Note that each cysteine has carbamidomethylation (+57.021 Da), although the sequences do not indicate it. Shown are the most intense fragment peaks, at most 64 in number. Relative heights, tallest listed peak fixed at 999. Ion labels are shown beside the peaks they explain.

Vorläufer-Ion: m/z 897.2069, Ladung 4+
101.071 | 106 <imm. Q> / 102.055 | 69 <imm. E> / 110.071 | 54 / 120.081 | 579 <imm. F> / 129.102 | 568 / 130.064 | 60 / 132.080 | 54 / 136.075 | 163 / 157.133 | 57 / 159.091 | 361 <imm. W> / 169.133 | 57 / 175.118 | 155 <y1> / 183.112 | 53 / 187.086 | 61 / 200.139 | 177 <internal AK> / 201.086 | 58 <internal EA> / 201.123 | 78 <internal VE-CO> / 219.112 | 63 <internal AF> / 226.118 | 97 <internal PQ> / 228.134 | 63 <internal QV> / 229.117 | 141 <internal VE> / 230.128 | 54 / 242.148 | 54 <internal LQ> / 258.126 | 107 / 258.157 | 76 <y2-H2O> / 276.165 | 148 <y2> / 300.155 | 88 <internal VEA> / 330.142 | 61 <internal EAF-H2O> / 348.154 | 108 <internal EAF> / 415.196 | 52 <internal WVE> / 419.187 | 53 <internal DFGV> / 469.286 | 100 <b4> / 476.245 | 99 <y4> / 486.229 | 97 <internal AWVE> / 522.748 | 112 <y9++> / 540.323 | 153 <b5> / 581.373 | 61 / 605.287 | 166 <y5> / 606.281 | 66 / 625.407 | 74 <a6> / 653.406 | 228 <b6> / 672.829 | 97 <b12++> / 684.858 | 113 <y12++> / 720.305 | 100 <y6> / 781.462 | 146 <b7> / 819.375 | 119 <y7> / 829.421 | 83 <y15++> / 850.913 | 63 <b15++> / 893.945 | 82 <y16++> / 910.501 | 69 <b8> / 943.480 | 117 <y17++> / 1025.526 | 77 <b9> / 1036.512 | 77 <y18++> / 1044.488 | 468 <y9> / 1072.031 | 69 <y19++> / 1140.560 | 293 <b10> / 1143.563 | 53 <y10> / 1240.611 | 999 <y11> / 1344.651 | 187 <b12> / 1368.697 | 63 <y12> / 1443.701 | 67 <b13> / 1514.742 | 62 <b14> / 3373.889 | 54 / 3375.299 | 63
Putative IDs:
1) RLAQALQEDDFGVAWVEAFAKPVPQVDEAETR 0.99
PTMs: none
Explained intensity: 82%
Bonds covered: 23 of 31
Source protein: Something about silencing protein 10 (UTP3, Q9NQZ2)

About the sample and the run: The sample material stems from Homo sapiens. Conditions of this sample: strain: primary human umbilical vein endothelial cells (HUVEC); material: cells; extract: nuclear protein fraction; treatment: untreated control; method: Q Exactive, data-dependent label-free. The protease used was trypsin. Peptide fragmentation: HCD.